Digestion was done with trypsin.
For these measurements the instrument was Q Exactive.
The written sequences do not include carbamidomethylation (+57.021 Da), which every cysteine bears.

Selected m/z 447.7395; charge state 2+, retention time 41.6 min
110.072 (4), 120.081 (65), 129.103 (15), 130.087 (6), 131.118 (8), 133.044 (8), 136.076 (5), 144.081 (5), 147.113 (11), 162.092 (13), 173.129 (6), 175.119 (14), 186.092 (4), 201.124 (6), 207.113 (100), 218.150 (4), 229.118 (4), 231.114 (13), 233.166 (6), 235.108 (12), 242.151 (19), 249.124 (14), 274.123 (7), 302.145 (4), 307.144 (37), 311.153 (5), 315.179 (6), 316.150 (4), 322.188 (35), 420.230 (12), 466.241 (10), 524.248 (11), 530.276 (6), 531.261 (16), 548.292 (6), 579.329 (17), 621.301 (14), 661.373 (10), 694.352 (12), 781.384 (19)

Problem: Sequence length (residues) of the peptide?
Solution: 8 amino acid residues.

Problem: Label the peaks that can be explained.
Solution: 175.119 y1; 466.241 y4; 579.329 y5; 694.352 y6; 781.384 y7; 201.124 b2; 316.150 b3; 302.145 y3-NH3; 173.129 a2; 120.081 imm F

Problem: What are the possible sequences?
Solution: ISDIFSGR - almost certain

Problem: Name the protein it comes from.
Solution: Phosphopentomutase (deoB, A0AAE6M909, Treponema phagedenis), residues 237 to 244.